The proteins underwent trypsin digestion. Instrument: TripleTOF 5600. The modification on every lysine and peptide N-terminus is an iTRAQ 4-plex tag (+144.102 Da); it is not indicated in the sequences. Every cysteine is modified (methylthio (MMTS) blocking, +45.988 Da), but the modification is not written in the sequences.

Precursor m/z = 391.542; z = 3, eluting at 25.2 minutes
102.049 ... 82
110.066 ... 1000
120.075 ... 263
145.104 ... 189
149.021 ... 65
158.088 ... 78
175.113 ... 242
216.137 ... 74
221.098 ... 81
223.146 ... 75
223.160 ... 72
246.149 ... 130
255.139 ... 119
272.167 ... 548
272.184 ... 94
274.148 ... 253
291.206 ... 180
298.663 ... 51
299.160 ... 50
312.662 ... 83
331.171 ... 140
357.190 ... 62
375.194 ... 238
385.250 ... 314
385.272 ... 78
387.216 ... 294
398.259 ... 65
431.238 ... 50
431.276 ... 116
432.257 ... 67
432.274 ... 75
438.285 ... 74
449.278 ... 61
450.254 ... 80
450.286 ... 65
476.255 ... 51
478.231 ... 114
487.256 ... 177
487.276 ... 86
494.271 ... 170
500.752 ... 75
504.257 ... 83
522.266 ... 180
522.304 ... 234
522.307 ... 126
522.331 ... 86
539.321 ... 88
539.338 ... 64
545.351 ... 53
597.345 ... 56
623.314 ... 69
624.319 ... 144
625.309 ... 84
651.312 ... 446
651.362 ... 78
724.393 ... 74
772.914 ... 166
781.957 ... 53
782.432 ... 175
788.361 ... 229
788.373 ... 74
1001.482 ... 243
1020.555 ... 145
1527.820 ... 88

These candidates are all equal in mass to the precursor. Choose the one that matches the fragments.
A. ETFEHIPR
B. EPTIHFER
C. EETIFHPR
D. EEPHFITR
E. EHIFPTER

Which one? A, ETFEHIPR. The matched b and y ions number 9 for A, 1 for B, 2 for C, 1 for D and 1 for E.

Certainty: almost certain, 99%
Identified fragments: {"y2+": 272.167, "b4+": 651.312, "y3+": 385.250, "b1+": 274.148, "b2+": 375.194, "b3+": 522.266, "a3+": 494.271, "a1+": 246.149, "y4+": 522.307, "y2-NH3+": 255.139, "b3-H2O+": 504.257, "y1-NH3+": 158.088, "y5+": 651.362, "b5+": 788.373, "b2-H2O+": 357.190}